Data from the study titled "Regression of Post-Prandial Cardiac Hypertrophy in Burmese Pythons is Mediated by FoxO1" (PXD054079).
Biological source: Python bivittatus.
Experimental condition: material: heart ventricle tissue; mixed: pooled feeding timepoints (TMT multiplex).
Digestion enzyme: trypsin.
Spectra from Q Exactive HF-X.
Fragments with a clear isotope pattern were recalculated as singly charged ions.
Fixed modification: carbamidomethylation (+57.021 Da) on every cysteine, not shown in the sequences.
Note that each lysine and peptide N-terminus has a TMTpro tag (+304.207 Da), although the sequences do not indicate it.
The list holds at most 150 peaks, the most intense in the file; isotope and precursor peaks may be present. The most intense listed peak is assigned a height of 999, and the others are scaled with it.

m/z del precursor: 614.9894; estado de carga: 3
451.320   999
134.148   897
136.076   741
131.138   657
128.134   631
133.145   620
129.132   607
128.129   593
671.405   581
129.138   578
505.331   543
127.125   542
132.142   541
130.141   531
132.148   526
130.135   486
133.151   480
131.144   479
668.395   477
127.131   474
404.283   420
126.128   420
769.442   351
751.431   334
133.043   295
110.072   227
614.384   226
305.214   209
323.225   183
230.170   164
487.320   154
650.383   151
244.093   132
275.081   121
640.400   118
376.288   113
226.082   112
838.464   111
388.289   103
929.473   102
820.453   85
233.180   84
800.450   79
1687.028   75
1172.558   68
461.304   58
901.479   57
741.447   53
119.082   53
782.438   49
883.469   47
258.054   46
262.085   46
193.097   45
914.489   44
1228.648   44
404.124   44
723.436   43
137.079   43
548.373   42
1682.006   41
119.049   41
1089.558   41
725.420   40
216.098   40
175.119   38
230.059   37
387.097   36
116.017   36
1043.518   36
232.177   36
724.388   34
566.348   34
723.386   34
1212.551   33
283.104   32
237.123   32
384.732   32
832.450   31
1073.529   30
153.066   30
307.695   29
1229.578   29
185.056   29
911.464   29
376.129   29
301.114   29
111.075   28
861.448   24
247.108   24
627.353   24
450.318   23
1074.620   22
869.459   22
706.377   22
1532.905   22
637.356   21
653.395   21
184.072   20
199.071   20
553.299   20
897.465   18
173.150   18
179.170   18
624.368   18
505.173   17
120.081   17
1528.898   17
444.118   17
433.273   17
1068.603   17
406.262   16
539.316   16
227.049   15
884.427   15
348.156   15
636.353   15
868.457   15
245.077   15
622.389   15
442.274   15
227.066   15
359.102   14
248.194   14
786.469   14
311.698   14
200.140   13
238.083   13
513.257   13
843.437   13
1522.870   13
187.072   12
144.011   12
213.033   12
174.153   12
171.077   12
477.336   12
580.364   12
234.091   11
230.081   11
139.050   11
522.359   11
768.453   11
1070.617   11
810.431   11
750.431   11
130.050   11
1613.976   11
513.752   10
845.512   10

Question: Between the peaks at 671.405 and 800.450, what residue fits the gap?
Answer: That is a gap of 129.045, so it matches glutamate (E) (residue mass 129.043).

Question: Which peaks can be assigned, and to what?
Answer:
y(1)	451.320
reporter	134.148
Y immonium	136.076
reporter	131.138
reporter	128.134
reporter	133.145
reporter	129.132
reporter	128.129
y(3)	671.405
reporter	129.138
b(2)	505.331
reporter	127.125
reporter	132.142
reporter	130.141
reporter	132.148
reporter	130.135
reporter	133.151
reporter	131.144
b(3)	668.395
reporter	127.131
b(1)	404.283
reporter	126.128
b(4)	769.442
b(4)-H2O	751.431
C(cam) immonium	133.043
tag ion	305.214
b(2)-H2O	487.320
b(3)-H2O	650.383
int NE	244.093
int CN	275.081
a(3)	640.400
a(1)	376.288
int NE-H2O	226.082
b(5)	929.473
y(4)	800.450
b(7)	1172.558
a(5)	901.479
a(4)	741.447
y(4)-H2O	782.438
int TC	262.085
y(5)	914.489
int CNE	404.124
Y immonium isotope	137.079
int NE-CO	216.098
b(6)	1043.518
b(8)-NH3	1212.551
int NEG-H2O	283.104
y(2)++	307.695
b(8)	1229.578
b(5)-H2O	911.464
int TCN	376.129
int NEG	301.114
y(3)-H2O	653.395
y(5)-NH3	897.465
int TCNE	505.173
int EG	187.072
a(2)	477.336
int TC-CO	234.091

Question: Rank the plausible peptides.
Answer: VTYTCNEGYK 99%